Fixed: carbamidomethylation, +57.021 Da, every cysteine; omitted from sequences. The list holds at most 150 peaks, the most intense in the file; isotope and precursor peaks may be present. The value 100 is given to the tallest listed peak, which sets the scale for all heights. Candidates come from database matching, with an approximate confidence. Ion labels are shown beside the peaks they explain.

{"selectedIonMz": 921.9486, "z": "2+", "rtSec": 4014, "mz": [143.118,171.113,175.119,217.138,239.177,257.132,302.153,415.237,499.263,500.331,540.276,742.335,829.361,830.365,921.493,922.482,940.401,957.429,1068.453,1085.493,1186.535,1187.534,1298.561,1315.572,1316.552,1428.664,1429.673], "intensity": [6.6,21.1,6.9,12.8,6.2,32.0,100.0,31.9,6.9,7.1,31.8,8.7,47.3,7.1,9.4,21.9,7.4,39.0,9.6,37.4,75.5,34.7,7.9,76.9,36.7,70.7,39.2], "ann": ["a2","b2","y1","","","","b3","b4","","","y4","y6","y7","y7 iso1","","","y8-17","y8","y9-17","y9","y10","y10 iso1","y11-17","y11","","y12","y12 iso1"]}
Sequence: GIMILETQQSSDTTYR
Certainty: near certain, 99%
Modified residues: none | Mass error: -0.2 ppm | Matched intensity: 83%

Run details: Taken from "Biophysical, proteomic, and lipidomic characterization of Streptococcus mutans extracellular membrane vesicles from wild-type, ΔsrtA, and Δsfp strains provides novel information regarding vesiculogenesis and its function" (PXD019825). Sample source (organism): Streptococcus mutans serotype C. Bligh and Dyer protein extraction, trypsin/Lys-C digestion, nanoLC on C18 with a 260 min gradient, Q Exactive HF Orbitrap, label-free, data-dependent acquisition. Sample details: material: cytoplasmic membrane; medium: Terleckyj defined medium; genotype: sfp deletion. Proteins were proteolysed with trypsin. Acquisition was done on Q Exactive HF.